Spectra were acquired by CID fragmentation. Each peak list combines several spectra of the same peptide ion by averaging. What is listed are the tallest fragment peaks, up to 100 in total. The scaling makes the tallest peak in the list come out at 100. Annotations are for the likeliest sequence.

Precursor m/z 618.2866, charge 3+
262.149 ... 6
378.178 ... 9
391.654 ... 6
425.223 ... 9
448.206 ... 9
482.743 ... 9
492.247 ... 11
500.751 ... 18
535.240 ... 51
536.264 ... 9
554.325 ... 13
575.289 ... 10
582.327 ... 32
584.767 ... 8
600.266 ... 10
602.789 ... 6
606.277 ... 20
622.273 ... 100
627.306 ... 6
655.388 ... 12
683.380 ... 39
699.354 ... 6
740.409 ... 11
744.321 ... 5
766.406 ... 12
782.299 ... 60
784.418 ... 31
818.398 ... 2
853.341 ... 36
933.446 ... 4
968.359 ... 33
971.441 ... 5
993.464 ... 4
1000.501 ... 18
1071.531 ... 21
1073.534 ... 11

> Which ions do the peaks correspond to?
262.149 = y2, 448.206 = y4, 535.240 = y5, 622.273 = y6, 782.299 = y7, 391.654 = y7(2+), 853.341 = y8, 968.359 = y9, 582.327 = b6, 683.380 = b7, 784.418 = b8, 1000.501 = b10, 500.751 = b10(2+), 1071.531 = b11, 536.264 = b11(2+), 766.406 = b8-18, 492.247 = b10-17(2+), 655.388 = a7

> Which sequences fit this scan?
SRPGALTTTDAC[Carbamidomethyl]SSADSR
Probability correct: 99%
Also possible: none

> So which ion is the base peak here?
m/z 622.273 is assigned as y6, that is, the last 6 residues (SSADSR), charge 1+.

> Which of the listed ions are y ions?
y2, y4, y5, y6, y7, y8 and y9.

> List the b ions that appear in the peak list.
b6, b7, b8, b10 and b11.

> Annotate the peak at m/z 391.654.
The identity of the m/z 391.654 peak is y7(2+): the last 7 residues (CSSADSR), charge 2+.